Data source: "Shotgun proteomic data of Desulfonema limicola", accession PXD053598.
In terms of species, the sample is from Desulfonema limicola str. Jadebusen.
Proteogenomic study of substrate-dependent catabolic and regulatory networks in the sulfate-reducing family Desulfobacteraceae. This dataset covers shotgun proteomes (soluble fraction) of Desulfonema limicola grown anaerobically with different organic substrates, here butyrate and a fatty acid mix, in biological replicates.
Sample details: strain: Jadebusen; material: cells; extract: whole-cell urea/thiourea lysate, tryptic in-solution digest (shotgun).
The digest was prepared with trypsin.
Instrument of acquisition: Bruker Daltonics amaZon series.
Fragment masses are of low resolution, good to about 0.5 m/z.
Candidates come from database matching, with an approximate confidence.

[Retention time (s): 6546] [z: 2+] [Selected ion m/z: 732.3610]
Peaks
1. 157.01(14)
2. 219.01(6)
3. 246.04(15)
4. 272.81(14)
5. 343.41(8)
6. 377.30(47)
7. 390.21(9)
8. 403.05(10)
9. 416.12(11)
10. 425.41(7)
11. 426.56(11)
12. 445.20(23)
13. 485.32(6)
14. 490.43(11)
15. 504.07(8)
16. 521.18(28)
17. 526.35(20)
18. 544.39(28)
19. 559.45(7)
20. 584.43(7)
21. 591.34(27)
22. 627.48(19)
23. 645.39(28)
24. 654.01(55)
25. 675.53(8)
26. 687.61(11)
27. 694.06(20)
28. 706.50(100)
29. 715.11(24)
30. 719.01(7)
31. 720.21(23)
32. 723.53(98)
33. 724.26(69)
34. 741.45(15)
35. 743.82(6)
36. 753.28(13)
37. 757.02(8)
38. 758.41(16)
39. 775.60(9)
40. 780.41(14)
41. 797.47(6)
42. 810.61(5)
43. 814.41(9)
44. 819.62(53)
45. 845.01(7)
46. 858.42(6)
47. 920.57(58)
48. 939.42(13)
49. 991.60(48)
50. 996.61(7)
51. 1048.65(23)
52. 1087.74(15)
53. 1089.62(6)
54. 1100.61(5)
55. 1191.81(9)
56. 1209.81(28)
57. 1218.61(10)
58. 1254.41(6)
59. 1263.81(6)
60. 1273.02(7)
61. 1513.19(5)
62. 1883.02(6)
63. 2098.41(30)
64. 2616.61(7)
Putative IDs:
1) VGVC[+57.0215]GATIDTIMAR (confidence 0.99)
Mods: carbamidomethylation on C4
Calculated mass: 1462.7272 Da
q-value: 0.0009
Protein: Carbon monoxide dehydrogenase (cdhA, A0A975B5C7)
Taxon: Desulfonema limicola
Fragment assignments: 157.01 is b2, 246.04 is y2, 377.30 is y3, 416.12 is b4, 445.20 is a5, 490.43 is y4, 526.35 is b6-H2O, 544.39 is b6, 591.34 is y5, 627.48 is b7-H2O, 645.39 is b7, 706.50 is y6, 723.53 is precursor-H2O 2+, 724.26 is precursor-NH3 2+, 758.41 is b8, 819.62 is y7, 920.57 is y8, 991.60 is y9, 1048.65 is y10, 1087.74 is b11, 1218.61 is b12